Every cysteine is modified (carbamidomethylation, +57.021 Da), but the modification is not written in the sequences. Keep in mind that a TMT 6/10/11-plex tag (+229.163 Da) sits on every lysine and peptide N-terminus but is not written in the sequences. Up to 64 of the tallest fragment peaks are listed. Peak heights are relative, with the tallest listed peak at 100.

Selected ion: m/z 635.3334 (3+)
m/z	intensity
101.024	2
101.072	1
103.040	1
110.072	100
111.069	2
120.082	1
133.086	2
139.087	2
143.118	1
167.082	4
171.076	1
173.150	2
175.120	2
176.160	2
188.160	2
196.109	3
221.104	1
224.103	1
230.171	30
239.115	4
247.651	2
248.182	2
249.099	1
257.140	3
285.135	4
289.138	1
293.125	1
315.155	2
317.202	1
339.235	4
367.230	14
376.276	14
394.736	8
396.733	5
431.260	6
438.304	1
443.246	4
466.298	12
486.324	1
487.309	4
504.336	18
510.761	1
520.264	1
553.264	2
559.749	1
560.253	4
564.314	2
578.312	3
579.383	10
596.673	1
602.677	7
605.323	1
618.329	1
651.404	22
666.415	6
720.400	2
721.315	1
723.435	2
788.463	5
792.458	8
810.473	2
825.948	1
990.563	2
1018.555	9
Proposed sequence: HVLSGS[+79.9663]PEHFQK (0.99)
PTMs: phosphorylation on S6 | Elemental formula: C77[13C]8H133N20[15N]2O25P | Theoretical neutral mass: 1902.9759 Da | Explained intensity: 80% | Backbone bonds with an ion: 9 of 11 | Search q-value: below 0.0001 | Source protein: Coiled-coil domain-containing protein 85A (Ccdc85a, Q5SP85) | Taxon: Mus musculus | Stretches of unproven order: S6-E8
Labelled peaks:
- y1, 376.28
- y2, 504.34
- y3, 651.40
- y4, 788.46
- y4^2, 394.74
- b1, 367.23
- b2, 466.30
- b3, 579.38
- b4, 666.42
- b5, 723.44
- y2-18, 486.32
- y2-17, 487.31
- y11-98^2, 720.40
- b6-98, 792.46
- b6-98^2, 396.73
- b8-98, 1018.56
- b9-98^2, 578.31
- a1, 339.24
- a2, 438.30
- precursor-98^3, 602.68
- int. HF-28, 257.14
- int. HF, 285.14
- imm Q, 101.07
- imm H, 110.07
- imm F, 120.08
- intact tag, 230.17

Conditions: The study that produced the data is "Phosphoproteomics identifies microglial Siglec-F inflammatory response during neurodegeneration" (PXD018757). The sample was taken from Mus musculus. Recorded for this sample: method: TMT labelled, phosphopeptide enrichment, LC-MS/MS. For digestion, trypsin was used. Precursor fragmentation: HCD.